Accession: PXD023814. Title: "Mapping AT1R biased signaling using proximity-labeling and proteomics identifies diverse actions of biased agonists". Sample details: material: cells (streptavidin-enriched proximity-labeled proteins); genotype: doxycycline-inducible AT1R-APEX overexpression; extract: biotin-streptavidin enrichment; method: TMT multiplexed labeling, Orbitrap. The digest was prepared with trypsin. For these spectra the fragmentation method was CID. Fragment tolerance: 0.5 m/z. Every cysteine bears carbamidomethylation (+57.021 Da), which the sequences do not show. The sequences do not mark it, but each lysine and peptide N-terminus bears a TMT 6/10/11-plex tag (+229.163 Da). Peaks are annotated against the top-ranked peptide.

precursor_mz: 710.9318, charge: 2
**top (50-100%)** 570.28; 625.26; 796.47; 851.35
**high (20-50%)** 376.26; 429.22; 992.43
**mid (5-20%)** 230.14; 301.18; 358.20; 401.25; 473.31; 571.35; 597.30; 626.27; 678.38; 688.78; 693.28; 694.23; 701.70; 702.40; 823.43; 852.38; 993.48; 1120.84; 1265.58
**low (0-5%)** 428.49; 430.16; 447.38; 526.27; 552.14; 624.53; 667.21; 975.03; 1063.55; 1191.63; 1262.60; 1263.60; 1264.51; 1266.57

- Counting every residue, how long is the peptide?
  The peptide is 10 residues long.

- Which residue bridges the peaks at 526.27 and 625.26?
  The gap equals 98.99 and corresponds to valine (V), which has a residue mass of 99.07.

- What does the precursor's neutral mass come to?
  Multiplying (m/z − 1.00728) by 2 gives a neutral mass of 1419.849 Da.

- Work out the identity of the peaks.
  301.18 is b1 | 358.20 is b2 | 376.26 is y1 | 401.25 is a3 | 429.22 is b3 | 430.16 is b3+i | 473.31 is y2 | 526.27 is b4 | 570.28 is y3 | 571.35 is y3+i | 597.30 is a5 | 625.26 is b5 | 626.27 is b5+i | 701.70 is p-H2O^2 | 796.47 is y5 | 823.43 is a7 | 851.35 is b7 | 852.38 is b7+i | 992.43 is y7 | 993.48 is y7+i | 1063.55 is y8

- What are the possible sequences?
  1. AGAPVPEPPK, probability 0.99

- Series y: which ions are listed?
  y1, y2, y3, y5, y7 and y8.

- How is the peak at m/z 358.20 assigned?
  What appears at m/z 358.20 is b2, namely the first 2 residues (AG), charge 1+.

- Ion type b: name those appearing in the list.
  b1, b2, b3, b4, b5 and b7.